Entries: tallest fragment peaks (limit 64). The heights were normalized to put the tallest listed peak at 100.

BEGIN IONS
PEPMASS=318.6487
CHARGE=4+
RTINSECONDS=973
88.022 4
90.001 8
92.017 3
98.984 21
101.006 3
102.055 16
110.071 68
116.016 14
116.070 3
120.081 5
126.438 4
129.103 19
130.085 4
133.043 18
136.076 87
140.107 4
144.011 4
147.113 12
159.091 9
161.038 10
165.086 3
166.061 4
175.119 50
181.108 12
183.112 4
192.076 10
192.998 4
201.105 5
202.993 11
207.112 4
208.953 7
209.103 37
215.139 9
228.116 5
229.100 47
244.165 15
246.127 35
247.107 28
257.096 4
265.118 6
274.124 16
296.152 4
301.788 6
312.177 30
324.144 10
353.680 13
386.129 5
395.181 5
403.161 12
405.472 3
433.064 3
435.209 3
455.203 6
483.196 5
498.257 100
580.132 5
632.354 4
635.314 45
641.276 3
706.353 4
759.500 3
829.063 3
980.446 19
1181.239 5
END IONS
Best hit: C(cam)LEYAHWHR (prob. 99%)
Precursor error: -0.7 ppm
Cleavages seen: 7 of 8
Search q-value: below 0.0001
Protein: Structural maintenance of chromosomes protein (SMACR_01999, A0A8S8ZS30)
Residues: 222-230
Organism: Sordaria macrospora
Order taken from the database: C1-L2
Marked peaks:
- E immonium, 102.055
- H immonium, 110.071
- a1, 133.043
- Y immonium, 136.076
- W immonium, 159.091
- y1, 175.119
- int AH-28, 181.108
- int AH, 209.103
- a2, 246.127
- b2, 274.124
- int HW-28, 296.152
- y2, 312.177
- int HW, 324.144
- y5^2, 353.680
- int AHW, 395.181
- b3, 403.161
- y6^2, 435.209
- y3, 498.257
- y4, 635.314
- y5, 706.353
- y7-18, 980.446

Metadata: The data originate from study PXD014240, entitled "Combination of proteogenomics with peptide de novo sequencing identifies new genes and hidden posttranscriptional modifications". This one is from Sordaria macrospora. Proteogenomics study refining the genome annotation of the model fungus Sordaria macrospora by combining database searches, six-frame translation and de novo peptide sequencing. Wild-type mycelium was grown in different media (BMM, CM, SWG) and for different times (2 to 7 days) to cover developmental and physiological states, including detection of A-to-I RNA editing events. Conditions of this sample: strain: R19027 (wild type); genotype: wild type; genome: PRJNA391581; material: mycelium; time: 7 days; medium: BMM liquid medium; method: trypsin digestion, pH 8. Protease for the digest: trypsin.